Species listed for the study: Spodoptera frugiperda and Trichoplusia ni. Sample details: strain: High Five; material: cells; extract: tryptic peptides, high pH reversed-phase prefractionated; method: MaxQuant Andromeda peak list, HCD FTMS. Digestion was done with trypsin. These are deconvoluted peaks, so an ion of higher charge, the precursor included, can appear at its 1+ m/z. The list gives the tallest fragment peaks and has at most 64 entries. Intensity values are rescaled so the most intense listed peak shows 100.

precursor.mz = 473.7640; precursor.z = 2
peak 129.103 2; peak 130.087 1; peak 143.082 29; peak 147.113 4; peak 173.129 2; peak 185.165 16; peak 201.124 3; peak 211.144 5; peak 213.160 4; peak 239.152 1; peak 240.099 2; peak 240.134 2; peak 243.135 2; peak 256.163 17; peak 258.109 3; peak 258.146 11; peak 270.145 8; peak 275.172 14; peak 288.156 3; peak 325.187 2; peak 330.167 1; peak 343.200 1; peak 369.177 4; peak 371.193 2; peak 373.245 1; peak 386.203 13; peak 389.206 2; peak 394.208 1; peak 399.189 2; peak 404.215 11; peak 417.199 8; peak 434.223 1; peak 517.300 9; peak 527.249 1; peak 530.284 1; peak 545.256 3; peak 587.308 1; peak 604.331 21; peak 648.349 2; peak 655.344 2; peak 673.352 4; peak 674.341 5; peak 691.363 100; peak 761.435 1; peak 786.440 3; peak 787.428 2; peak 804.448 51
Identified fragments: y1-H2O 129.103, y1-NH3 130.087, b1 143.082, y1 147.113, internal-IS-CO 173.129, internal-IS 201.124, internal-EQ-H2O 240.099, internal-IE 243.135, b2 256.163, internal-EQ 258.109, y2-NH3 258.146, internal-ISS-H2O 270.145, y2 275.172, internal-ISS 288.156, b3-H2O 325.187, internal-SIE 330.167, b3 343.200, internal-IEQ 371.193, y3-H2O 386.203, y3 404.215, internal-SSIE 417.199, y4 517.300, y5-NH3 587.308, y5 604.331, y6-H2O 673.352, y6-NH3 674.341, y6 691.363, y7-H2O 786.440, y7-NH3 787.428, y7 804.448
Proposed peptide: (carb)-VISSIEQK (75%)